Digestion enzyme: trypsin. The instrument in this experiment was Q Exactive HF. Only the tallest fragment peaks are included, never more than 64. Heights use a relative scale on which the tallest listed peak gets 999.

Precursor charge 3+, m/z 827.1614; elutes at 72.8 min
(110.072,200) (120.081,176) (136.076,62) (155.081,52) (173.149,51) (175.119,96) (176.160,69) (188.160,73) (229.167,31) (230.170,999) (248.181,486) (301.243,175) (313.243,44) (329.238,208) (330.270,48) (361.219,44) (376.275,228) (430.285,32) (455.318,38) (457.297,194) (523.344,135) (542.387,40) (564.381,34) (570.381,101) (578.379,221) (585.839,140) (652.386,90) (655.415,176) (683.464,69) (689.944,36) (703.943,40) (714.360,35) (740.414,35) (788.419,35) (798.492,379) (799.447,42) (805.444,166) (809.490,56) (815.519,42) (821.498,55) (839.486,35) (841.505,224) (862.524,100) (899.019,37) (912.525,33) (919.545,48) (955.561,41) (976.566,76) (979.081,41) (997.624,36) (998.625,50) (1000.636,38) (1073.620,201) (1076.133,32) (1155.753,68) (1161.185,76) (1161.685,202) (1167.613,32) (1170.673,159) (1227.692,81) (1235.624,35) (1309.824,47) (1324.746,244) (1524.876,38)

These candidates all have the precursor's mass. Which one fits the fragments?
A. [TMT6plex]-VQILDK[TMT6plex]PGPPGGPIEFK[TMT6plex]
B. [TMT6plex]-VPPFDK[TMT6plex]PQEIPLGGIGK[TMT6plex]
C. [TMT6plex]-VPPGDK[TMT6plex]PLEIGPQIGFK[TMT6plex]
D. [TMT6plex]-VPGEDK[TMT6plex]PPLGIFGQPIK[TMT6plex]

Final answer: A, [TMT6plex]-VQILDK[TMT6plex]PGPPGGPIEFK[TMT6plex]. Looking at matched b and y ions, we get 27 for A, 5 for B, 6 for C and 3 for D.

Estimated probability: 99%
Fragment matches: 376.275: y1 | 523.344: y2 | 652.386: y3 | 862.524: y5 | 919.545: y6 | 976.566: y7 | 1073.620: y8 | 1170.673: y9 | 585.839: y9(2+) | 1227.692: y10 | 1324.746: y11 | 841.505: y12(2+) | 899.019: y13(2+) | 955.561: y14(2+) | 1076.133: y16(2+) | 329.238: b1 | 457.297: b2 | 570.381: b3 | 683.464: b4 | 798.492: b5 | 1155.753: b6 | 578.379: b6(2+) | 1309.824: b8 | 655.415: b8(2+) | 703.943: b9(2+) | 809.490: b12(2+) | 979.081: b15(2+) | 301.243: a1 | 542.387: a3 | 821.498: p-NH3(3+) | 155.081: internal-PG | 455.318: internal-K[TMT6plex]P | 120.081: immonium F | 230.170: tag ion